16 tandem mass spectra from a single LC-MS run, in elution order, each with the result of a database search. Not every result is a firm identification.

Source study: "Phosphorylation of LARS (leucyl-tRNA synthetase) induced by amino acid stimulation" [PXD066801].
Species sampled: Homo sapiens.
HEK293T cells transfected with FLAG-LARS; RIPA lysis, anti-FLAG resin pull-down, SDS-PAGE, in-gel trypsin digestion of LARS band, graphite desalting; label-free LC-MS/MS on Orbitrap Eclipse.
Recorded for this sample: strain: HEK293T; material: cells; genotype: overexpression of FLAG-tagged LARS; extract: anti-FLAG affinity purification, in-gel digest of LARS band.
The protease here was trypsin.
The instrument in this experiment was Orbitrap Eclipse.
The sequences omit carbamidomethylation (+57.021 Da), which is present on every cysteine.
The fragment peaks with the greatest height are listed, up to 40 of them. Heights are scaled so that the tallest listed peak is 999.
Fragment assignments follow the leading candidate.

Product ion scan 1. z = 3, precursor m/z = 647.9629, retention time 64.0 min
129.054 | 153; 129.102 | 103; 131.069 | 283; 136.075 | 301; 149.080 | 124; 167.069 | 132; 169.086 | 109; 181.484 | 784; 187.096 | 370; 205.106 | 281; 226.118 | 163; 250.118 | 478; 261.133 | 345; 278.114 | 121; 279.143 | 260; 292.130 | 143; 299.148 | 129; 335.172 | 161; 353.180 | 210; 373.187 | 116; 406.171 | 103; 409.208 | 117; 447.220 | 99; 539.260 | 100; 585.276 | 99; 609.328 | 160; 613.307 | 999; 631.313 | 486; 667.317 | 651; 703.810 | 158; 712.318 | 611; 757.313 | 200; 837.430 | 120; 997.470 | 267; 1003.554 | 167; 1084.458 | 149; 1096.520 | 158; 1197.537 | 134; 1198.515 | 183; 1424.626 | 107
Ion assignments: 129.102 y1-H2O+, 136.075 immonium Y, 250.118 a2+, 278.114 b2+, 292.130 internal YGA, 406.171 b4+, 667.317 y6+, 703.810 y12-NH3++, 712.318 y12++, 757.313 internal PQTWED, 1198.515 y10+
Peptide: NYGAIPQTWEDPGHNDK 90%
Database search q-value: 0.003; Organism: Homo sapiens; Observed mass: 1940.867 Da

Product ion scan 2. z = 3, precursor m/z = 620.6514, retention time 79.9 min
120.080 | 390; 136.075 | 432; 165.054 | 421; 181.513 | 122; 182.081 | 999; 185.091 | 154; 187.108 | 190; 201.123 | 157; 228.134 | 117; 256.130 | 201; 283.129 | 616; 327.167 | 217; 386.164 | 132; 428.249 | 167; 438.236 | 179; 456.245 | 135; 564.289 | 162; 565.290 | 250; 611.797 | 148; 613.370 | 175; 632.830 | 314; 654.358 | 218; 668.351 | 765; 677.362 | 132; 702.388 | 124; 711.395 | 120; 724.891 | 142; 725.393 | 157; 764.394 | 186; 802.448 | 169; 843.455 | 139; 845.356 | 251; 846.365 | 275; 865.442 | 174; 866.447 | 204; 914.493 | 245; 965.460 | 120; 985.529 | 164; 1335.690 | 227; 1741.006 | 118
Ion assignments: 136.075 immonium Y, 182.081 y1+, 187.108 b2+, 283.129 y2+, 632.830 b12++, 668.351 b13++, 724.891 b14++, 725.393 b14++ isotope, 1335.690 b13+
Peptide: VSVGIHKEDIDAAIETY 90%
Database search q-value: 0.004; Organism: Homo sapiens; Observed mass: 1858.932 Da

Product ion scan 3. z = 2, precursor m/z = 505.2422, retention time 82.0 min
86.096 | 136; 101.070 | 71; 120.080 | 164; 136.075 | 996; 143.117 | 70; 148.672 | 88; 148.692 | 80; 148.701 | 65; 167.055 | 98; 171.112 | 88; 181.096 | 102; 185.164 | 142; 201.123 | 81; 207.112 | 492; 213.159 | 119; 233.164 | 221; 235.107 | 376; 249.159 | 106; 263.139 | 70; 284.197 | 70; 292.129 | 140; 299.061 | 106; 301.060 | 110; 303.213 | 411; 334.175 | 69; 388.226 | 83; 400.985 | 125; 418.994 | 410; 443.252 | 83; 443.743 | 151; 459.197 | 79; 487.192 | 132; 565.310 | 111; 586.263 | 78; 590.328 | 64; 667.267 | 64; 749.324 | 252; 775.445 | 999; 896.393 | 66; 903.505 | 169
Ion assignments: 86.096 immonium L/I, 120.080 immonium F, 136.075 immonium Y, 233.164 a2+, 263.139 y2+, 487.192 internal YADH, 586.263 y5+, 749.324 y6+, 896.393 y7+
Peptide: LFYADHPF 80%
Observed mass: 1008.470 Da

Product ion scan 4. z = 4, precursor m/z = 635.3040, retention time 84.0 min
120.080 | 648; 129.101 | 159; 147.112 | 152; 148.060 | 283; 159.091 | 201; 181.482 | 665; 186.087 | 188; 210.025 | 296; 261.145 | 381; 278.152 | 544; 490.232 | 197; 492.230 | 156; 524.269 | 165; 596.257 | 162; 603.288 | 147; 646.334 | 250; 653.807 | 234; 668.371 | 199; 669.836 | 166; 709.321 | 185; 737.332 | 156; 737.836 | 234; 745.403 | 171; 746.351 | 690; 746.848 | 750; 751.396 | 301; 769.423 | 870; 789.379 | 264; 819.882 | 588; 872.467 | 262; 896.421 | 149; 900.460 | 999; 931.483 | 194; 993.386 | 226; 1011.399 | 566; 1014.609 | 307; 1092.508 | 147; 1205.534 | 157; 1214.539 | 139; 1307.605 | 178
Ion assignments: 120.080 immonium F, 129.101 y1-H2O+, 147.112 y1+, 159.091 immonium W, 186.087 internal GQ, 278.152 y2+, 490.232 y4+, 524.269 b9++, 603.288 y9++, 646.334 y5+, 653.807 y10++, 668.371 b6+, 709.321 y11-NH3++, 737.332 y12-H2O++, 737.836 y12-NH3++, 745.403 y6+, 746.351 y12++, 746.848 y12++ isotope, 769.423 b7+, 789.379 y19+++, 819.882 y13++, 872.467 a8+, 900.460 b8+, 931.483 y7+
Peptide: ATLRPETMFGQTNCWVRPDMK 99%
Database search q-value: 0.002; Organism: Homo sapiens; Observed mass: 2537.187 Da

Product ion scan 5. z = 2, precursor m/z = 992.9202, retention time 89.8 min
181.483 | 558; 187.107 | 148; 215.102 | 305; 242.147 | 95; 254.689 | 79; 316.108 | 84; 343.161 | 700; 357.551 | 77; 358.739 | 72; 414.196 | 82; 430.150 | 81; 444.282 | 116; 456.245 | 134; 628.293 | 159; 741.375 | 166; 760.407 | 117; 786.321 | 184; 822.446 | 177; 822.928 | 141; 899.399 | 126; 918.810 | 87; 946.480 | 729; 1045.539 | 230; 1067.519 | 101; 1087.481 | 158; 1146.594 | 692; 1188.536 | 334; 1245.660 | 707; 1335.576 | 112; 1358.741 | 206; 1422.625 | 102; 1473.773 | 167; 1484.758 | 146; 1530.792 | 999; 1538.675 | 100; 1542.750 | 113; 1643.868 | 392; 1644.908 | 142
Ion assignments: 316.108 y2+, 430.150 y3+, 786.321 y6+, 899.399 y7+, 1087.481 y9+, 1188.536 y10+, 1335.576 y11+, 1422.625 y12+, 1538.675 b14-NH3+
Peptide: LSSCDSFTSTINELNHC 90%
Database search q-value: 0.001; Organism: Homo sapiens; Observed mass: 1983.826 Da

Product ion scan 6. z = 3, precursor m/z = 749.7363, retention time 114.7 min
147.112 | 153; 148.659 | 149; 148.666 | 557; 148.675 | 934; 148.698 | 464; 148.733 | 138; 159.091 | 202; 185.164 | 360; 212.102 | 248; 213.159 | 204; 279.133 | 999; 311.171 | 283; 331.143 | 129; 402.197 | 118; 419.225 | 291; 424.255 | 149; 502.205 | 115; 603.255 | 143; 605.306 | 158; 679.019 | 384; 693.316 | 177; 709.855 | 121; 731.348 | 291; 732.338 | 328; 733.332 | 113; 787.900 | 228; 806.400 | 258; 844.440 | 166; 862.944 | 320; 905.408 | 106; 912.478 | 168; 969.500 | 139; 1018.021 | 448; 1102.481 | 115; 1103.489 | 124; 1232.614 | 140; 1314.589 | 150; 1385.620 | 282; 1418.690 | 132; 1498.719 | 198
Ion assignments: 147.112 y1+, 185.164 a2+, 213.159 b2+, 311.171 internal PNV, 424.255 b4+, 679.019 y17+++, 693.316 y11++, 806.400 y13++, 862.944 y14++, 912.478 y15++, 969.500 y16++, 1018.021 y17++, 1314.589 y10+, 1385.620 y11+, 1498.719 y12+
Peptide: VLPNVLLIAEECTKEEYVK 99%
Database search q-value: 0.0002; Organism: Homo sapiens; Observed mass: 2246.187 Da

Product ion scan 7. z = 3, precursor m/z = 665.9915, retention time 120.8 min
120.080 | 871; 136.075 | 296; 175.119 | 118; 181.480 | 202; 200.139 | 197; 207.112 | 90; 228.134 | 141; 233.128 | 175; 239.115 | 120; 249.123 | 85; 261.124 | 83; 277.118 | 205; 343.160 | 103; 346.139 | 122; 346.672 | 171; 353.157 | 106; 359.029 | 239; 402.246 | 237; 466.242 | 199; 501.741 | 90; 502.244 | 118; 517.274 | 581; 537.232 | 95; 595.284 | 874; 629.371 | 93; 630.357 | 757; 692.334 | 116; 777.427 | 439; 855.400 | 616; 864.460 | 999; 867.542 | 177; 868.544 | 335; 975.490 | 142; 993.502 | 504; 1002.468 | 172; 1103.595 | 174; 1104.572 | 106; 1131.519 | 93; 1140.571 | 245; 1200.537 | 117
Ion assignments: no ion series assigned
Peptide: none found
Observed mass: 1994.953 Da

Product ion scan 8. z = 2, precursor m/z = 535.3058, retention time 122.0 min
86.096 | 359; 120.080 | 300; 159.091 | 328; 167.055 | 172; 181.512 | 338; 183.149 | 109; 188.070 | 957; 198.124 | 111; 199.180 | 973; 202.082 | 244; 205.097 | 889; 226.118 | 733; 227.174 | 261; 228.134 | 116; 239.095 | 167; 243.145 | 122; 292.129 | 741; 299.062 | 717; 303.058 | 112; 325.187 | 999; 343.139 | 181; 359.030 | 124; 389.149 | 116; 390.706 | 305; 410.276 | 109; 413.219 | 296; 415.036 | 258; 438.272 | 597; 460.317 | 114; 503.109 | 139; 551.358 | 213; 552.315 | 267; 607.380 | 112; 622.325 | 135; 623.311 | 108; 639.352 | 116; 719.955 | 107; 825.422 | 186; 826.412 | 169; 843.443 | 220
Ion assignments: 86.096 immonium L/I, 159.091 immonium W, 199.180 a2+, 205.097 y1+, 227.174 b2+, 292.129 y2+, 325.187 internal PQV, 389.149 y3-NH3+, 438.272 internal LPQV, 551.358 b5+, 552.315 internal PQVLN, 825.422 y7-H2O+, 826.412 y7-NH3+, 843.443 y7+
Peptide: LLPQVLNSW 99%
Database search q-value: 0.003; Organism: Homo sapiens; Observed mass: 1068.597 Da

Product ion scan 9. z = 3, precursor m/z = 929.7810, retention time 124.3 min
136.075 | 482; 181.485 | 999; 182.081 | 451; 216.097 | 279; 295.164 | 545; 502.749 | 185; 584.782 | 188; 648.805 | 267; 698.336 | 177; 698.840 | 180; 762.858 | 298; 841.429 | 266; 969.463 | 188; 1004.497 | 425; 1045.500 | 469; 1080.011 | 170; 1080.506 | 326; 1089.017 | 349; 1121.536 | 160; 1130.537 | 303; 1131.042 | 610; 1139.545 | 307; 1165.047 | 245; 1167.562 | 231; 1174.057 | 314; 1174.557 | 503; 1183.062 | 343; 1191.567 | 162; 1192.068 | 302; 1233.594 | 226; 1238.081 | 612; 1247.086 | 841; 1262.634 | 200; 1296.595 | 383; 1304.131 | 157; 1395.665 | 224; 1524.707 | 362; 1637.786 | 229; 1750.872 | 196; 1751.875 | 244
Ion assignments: 136.075 immonium Y, 182.081 y1+, 216.097 internal SQ, 295.164 y2+, 502.749 b9++, 648.805 b11++, 698.336 y6+, 762.858 b13++, 841.429 b8+, 1004.497 b9+, 1045.500 b18++, 1080.011 b19-H2O++, 1080.506 b19-NH3++, 1089.017 b19++, 1130.537 b20-H2O++, 1131.042 b20-NH3++, 1139.545 b20++, 1167.562 b10+, 1174.057 b21-H2O++, 1174.557 b21-NH3++, 1183.062 b21++, 1238.081 b22-H2O++, 1247.086 b22++, 1296.595 b11+, 1395.665 b12+, 1524.707 b13+, 1637.786 b14+, 1750.872 b15+, 1751.875 b15+ isotope
Peptide: GRWPGSSLYYEVEILSHDSTSQLY 99%
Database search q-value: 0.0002; Organism: Homo sapiens; Observed mass: 2786.321 Da

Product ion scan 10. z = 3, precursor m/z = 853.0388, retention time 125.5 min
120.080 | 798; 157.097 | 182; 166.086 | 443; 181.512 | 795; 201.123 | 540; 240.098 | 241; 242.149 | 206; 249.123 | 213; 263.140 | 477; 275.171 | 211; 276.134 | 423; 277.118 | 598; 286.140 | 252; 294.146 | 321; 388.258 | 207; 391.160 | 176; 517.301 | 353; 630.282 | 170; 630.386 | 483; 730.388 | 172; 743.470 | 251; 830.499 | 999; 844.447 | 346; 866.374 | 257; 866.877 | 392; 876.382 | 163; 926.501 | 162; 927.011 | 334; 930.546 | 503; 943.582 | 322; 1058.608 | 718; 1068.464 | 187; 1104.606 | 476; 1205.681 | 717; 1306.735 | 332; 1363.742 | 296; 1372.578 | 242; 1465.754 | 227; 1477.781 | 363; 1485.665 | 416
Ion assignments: 120.080 immonium F, 166.086 y1+, 249.123 b2+, 276.134 y2-H2O+, 277.118 y2-NH3+, 286.140 internal DGI, 294.146 y2+, 391.160 internal NFE, 866.374 b15++, 866.877 b15++ isotope, 1372.578 b12+, 1485.665 b13+
Peptide: FTLDCTHPVEDGIMDAANFEQF 90%
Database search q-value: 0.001; Organism: Homo sapiens; Observed mass: 2556.095 Da

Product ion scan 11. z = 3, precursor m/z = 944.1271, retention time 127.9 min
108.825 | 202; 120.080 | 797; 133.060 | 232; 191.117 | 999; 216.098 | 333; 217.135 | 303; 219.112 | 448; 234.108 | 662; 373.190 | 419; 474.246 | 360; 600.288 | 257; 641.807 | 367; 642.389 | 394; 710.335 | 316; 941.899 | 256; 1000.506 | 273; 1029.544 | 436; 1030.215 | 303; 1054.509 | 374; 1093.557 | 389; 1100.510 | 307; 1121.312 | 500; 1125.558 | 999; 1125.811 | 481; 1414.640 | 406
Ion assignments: 133.060 y1+, 216.098 y2-H2O+, 217.135 a2+, 234.108 y2+, 373.190 b3+, 474.246 b4+, 1100.510 b10+, 1414.640 b13+
Peptide: MIQTPDADLDVTNIIQADEPTTLTTN 60%
Observed mass: 2829.359 Da

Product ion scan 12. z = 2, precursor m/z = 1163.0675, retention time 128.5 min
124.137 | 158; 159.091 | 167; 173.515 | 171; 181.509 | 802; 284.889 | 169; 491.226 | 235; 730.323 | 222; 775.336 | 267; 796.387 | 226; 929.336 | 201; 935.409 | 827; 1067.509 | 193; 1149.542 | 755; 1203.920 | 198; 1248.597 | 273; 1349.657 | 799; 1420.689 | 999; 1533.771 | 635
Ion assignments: 159.091 immonium W, 491.226 y4+, 775.336 b6-NH3+, 935.409 y9+, 1149.542 y11+, 1248.597 y12+, 1349.657 y13+, 1420.689 y14+, 1533.771 y15+
Peptide: YTLNNWLATVTLGQAGMHATY 90%
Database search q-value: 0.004; Organism: Homo sapiens; Observed mass: 2324.120 Da

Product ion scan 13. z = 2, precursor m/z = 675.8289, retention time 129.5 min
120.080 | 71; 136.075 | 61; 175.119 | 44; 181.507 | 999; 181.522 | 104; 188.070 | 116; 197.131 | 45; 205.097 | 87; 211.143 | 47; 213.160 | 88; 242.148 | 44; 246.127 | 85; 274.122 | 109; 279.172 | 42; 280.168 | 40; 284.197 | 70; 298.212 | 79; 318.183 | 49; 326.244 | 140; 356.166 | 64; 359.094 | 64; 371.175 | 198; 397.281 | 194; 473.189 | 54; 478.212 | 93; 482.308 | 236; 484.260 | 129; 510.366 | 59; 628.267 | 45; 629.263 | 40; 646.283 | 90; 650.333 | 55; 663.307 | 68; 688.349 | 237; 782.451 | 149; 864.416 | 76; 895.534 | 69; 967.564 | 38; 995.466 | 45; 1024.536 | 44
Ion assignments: 136.075 immonium Y, 205.097 y1+, 318.183 y2+, 478.212 y3+, 646.283 b6-NH3+, 663.307 b6+, 688.349 y5+
Peptide: GNTYNIPICLW 85%
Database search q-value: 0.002; Organism: Homo sapiens; Observed mass: 1349.643 Da

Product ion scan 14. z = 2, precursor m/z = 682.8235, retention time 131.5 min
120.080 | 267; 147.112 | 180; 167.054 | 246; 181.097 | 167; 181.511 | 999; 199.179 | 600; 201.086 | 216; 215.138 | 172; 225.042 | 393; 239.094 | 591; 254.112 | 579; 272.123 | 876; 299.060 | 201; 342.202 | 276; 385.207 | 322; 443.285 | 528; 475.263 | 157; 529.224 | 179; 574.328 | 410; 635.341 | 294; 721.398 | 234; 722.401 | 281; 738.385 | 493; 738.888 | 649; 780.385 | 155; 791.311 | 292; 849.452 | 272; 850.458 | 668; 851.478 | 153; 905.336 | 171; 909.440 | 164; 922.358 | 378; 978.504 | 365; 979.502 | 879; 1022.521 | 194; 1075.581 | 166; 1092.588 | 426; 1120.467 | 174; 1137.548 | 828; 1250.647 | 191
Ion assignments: 120.080 immonium F, 443.285 y4+, 529.224 b5+, 574.328 y5+, 721.398 y6+, 791.311 b7+, 905.336 b8-NH3+, 922.358 b8+, 1120.467 b10+
Peptide: GEDNIDFMPTIL 90%
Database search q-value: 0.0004; Organism: Homo sapiens; Observed mass: 1363.632 Da

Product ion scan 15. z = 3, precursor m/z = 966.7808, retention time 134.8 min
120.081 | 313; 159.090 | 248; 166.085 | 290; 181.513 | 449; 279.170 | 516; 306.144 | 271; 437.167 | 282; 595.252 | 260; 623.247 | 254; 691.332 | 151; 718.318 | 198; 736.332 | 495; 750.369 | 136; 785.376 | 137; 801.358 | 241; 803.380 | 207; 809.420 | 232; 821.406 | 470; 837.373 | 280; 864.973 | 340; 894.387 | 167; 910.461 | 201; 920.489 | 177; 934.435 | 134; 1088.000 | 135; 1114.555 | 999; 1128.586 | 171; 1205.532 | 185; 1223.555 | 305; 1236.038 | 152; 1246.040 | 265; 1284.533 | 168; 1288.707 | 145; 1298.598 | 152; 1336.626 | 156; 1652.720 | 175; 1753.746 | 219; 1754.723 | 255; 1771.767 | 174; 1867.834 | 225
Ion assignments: 120.081 immonium F, 159.090 immonium W, 166.085 y1+, 279.170 y2+, 437.167 b4+, 595.252 a5+, 623.247 b5+, 718.318 b6-H2O+, 736.332 b6+, 750.369 y7-H2O+, 837.373 b7+, 894.387 b8+, 934.435 y9-H2O+, 1284.533 b12+
Peptide: SSFDWLTGSSTDPLVDHTSPSSDSLLF 90%
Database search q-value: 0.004; Organism: Homo sapiens; Observed mass: 2897.321 Da

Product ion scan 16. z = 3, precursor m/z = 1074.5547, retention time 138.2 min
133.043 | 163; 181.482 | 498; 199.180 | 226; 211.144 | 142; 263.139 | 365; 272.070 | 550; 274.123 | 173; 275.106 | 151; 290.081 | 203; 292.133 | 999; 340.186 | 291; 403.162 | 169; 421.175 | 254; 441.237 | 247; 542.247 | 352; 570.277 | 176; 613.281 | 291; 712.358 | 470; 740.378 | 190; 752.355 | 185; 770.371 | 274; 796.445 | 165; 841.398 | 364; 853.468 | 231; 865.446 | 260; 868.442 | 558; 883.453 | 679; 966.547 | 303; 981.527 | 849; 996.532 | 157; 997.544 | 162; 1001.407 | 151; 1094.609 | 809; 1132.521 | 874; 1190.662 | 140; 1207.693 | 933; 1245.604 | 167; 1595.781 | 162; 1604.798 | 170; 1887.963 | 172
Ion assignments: 133.043 immonium C(cam), 199.180 a2+, 274.123 y2-H2O+, 292.133 y2+, 340.186 internal PLE, 403.162 y3-H2O+, 421.175 y3+, 441.237 internal PTLE, 542.247 internal PLESD, 570.277 internal PTLEE, 613.281 internal PLESDA, 796.445 b7+, 853.468 b8+, 966.547 b9+, 1094.609 b10+, 1132.521 y10+, 1190.662 b11-NH3+, 1207.693 b11+, 1245.604 y11+
Peptide: IIPTLEEGLQLPSPTATSQLPLESDAVECL 90%
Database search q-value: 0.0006; Organism: Homo sapiens; Observed mass: 3220.642 Da